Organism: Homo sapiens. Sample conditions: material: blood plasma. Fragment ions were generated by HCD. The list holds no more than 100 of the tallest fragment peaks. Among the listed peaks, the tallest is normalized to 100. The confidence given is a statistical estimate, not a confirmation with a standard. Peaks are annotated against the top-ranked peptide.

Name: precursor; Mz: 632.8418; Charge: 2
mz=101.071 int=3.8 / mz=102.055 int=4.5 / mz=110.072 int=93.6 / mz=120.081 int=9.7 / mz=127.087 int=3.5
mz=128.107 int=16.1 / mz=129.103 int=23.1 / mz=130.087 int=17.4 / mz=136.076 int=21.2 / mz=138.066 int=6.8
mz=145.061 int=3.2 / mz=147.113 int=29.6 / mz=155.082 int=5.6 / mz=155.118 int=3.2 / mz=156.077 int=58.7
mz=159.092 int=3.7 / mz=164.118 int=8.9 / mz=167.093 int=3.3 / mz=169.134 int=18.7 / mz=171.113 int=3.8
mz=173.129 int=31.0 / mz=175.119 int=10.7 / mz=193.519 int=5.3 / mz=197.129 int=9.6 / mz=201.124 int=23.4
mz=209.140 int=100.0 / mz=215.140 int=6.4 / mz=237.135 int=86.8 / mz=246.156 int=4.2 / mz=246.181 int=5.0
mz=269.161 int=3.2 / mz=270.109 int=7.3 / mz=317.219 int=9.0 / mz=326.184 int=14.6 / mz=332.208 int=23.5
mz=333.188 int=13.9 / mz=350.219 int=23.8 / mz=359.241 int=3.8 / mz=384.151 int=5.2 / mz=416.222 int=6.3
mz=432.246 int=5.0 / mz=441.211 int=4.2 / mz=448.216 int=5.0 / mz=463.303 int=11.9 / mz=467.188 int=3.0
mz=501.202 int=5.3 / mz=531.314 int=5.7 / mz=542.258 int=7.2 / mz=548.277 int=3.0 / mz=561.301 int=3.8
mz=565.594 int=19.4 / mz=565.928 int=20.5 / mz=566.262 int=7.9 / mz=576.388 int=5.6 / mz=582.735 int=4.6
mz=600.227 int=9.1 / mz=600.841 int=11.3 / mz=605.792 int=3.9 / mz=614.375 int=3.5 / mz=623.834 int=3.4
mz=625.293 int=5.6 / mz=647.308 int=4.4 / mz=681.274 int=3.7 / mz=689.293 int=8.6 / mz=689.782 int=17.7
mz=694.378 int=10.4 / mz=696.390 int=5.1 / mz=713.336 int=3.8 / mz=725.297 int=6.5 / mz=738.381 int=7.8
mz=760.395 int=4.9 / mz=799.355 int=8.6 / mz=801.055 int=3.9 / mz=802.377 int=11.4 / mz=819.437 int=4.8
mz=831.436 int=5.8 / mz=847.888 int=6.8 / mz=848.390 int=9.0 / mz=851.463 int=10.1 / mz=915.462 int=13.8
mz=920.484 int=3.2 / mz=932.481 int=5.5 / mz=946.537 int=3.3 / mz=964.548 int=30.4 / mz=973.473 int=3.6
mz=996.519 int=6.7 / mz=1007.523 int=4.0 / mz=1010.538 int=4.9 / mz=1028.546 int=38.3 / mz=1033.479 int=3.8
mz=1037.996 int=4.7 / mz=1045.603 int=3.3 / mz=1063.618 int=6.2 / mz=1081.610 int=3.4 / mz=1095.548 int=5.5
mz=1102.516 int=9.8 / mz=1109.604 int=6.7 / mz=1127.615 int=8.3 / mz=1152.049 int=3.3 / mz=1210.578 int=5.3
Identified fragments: {"156.077": "y1 +H", "269.161": "y2 +L", "326.184": "y3 +G", "441.211": "y4 +D", "542.258": "y5 +T", "689.293": "y6 +M[Oxidation]", "802.377": "y7 +L", "915.462": "y8 +I", "1028.546": "y9 +I", "1127.615": "y10 +V", "237.135": "b2 +HV", "350.219": "b3 +I", "463.303": "b4 +I", "576.388": "b5 +L", "996.519": "b9", "1109.604": "b10 +L", "138.066": "y1-H2O", "625.293": "y6-CH4SO", "738.381": "y7-CH4SO", "851.463": "y8-CH4SO", "964.548": "y9-CH4SO", "1010.538": "y9-H2O", "1063.618": "y10-CH4SO", "332.208": "b3-H2O", "1045.603": "b10-CH4SO", "209.140": "a2", "1081.610": "a10", "600.841": "precursor-CH4SO 2+", "623.834": "precursor-H2O 2+", "171.113": "internal GL", "110.072": "H immonium"}
Sequence: HVIILM[Oxidation]TDGLH (0.99)
Modifications: oxidation on M6
Elemental formula: C56H93N15O16S
Error: +3.6 ppm
Intensity explained: 53%
From protein: Complement factor B (CFB, P00751)
Protein positions: 382-392
Taxon: Homo sapiens
Order taken from the database: none